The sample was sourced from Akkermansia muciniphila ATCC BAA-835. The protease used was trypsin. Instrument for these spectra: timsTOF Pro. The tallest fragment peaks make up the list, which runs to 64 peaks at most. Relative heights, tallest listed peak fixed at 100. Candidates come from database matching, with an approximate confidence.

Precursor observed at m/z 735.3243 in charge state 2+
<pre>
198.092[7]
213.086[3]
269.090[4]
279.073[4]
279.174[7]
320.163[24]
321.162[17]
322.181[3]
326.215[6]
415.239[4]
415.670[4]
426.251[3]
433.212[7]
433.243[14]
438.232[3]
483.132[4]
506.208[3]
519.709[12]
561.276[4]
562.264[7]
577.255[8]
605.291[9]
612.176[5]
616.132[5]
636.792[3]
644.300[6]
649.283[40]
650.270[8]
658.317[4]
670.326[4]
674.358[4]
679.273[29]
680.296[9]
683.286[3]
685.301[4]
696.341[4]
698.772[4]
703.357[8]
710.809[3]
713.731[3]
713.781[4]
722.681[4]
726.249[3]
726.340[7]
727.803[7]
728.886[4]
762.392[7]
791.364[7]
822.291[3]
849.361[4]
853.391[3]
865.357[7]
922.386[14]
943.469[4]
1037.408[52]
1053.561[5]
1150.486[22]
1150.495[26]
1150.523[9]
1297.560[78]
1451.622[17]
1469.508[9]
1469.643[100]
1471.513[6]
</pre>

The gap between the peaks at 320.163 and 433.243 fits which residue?
That is a gap of 113.080, so it matches leucine or isoleucine (L/I) (residue mass 113.084).

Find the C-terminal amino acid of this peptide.
Arginine, R.

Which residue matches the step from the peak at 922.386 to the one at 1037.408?
The difference is 115.022, which corresponds to asparagine (N) with deamidation, residue mass 115.027.

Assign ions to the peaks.
parent	1469.643
y10	1297.560
y8	1037.408
y10^2	649.283
y5	679.273
y9	1150.495
b3	320.163
y7	922.386
b4	433.243
b6	605.291
y6	865.357
b7	791.364
b4-H2O	415.239

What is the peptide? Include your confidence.
TAFLN(deam)GWSC(cam)QER
Conf.: confident, 99%
Next best: -